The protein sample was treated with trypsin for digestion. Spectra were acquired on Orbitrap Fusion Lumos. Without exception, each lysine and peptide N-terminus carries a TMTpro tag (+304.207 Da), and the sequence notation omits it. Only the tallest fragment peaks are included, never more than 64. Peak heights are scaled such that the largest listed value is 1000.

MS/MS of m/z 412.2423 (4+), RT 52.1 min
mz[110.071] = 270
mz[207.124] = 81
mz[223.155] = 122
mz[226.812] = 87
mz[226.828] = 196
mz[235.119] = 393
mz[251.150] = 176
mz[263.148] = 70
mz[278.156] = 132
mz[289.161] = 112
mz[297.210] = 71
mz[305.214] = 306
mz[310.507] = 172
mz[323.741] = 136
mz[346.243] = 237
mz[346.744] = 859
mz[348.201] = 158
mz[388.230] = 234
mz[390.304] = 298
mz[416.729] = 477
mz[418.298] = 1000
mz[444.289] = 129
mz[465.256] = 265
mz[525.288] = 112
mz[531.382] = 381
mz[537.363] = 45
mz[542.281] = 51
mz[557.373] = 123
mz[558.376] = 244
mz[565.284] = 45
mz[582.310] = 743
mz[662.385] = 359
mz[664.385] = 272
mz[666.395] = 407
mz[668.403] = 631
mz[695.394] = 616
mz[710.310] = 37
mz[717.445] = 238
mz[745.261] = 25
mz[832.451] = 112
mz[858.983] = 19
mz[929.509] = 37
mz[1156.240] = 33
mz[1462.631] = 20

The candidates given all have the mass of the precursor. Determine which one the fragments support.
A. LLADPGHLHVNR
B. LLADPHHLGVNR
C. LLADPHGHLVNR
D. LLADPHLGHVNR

Answer: D
The counts of b and y ions that match are 13 for A, 13 for B, 13 for C and 16 for D.

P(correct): 99%
Matched peaks: imm H at 110.071 | internal PH-CO at 207.124 | internal HL-CO at 223.155 | internal PH at 235.119 | internal HL at 251.150 | y4++ at 263.148 | y7+++ at 278.156 | y2 at 289.161 | intact tag at 305.214 | y8+++ at 310.507 | y6++ at 348.201 | y3 at 388.230 | a1 at 390.304 | y7++ at 416.729 | b1 at 418.298 | y8++ at 465.256 | y4 at 525.288 | b2 at 531.382 | internal PHLGH at 542.281 | y5-NH3 at 565.284 | y5 at 582.310 | y6 at 695.394 | b4 at 717.445 | y7 at 832.451 | y8 at 929.509